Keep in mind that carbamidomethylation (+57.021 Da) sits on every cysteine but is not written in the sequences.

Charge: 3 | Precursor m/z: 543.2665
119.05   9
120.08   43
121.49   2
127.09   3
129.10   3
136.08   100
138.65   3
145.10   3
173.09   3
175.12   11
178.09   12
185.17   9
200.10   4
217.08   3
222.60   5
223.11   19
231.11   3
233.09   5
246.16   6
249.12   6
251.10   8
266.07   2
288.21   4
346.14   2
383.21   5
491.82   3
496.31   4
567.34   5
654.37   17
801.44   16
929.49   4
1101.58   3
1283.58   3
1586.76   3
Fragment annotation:
- 175.12: y1
- 246.16: y2
- 383.21: y3
- 496.31: y4
- 567.34: y5
- 654.37: y6
- 801.44: y7
- 929.49: y8
- 1101.58: y10
- 251.10: b2
- 233.09: b2-H2O
- 223.11: a2
- 145.10: int(TA-CO)
- 173.09: int(TA)
- 200.10: int(AQ)
- 217.08: int(SE)
- 231.11: int(FT-H2O)
- 249.12: int(FT)
- 120.08: F immonium
- 136.08: Y immonium
Interpretation: YSEFTAQFSALHAR
Assignment confidence: 0.99
Modifications: none
Precursor error: -0.8 ppm
Intensity explained: 81%
Cleavages seen: 10 of 13
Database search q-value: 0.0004
Source protein: Biotin carboxylase (SMACR_09567, A0A8S8ZG96)
Specificity: one end was not made by the enzyme
Order not shown by the fragments: Y1-S2, E3-F4, T5-A6

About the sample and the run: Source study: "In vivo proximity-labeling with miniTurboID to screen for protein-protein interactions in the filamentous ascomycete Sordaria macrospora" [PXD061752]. Species of origin: Sordaria macrospora. Sample conditions: material: mycelium, biotin affinity-enriched proteins; medium: Biomalt maize medium. enzyme=trypsin. Instrument = Q Exactive HF. Fragments with a clear isotope pattern were recalculated as singly charged ions.